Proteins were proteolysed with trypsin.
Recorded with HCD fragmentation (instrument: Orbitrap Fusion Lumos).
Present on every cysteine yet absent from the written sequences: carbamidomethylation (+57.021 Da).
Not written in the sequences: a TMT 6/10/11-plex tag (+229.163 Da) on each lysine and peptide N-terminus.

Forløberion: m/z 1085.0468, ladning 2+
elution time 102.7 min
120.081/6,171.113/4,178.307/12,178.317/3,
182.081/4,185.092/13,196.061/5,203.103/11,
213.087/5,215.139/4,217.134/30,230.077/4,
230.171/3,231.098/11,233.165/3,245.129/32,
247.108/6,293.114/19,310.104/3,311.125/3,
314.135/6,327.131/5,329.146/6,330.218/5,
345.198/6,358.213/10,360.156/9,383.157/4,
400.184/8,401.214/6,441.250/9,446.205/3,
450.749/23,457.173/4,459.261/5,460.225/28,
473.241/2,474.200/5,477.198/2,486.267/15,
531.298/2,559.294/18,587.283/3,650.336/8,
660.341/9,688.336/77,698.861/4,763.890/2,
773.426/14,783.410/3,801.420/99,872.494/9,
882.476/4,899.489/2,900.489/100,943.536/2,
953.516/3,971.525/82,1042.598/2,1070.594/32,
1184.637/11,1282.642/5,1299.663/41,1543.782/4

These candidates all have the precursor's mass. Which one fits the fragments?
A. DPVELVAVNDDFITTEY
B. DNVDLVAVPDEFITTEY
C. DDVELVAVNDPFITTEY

C
Ion matches (b and y): 4 for A, 4 for B and 13 for C.

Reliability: firm
Peak identities:
120.08 → imm F
171.11 → VA internal
182.08 → y1+
185.09 → DP-CO internal
203.10 → TT internal
213.09 → DP internal
215.14 → IT internal
217.13 → PF-CO internal
230.08 → ND internal
230.17 → whole tag
231.10 → TE internal
245.13 → PF internal
293.11 → y2-H2O+
311.13 → y2+
327.13 → NDP internal
329.15 → VND internal
345.20 → b1+
358.21 → PFI internal
360.16 → DPF internal
400.18 → AVND internal
459.26 → PFIT internal
460.23 → b2+
473.24 → DPFI internal
474.20 → NDPF internal
531.30 → a3+
559.29 → b3+
660.34 → a4+
688.34 → b4+
773.43 → a5+
783.41 → b5-H2O+
801.42 → b5+
872.49 → a6+
882.48 → b6-H2O+
900.49 → b6+
943.54 → a7+
953.52 → b7-H2O+
971.53 → b7+
1042.60 → a8+
1070.59 → b8+
1184.64 → b9+
1282.64 → b10-NH3+
1299.66 → b10+
1543.78 → b12+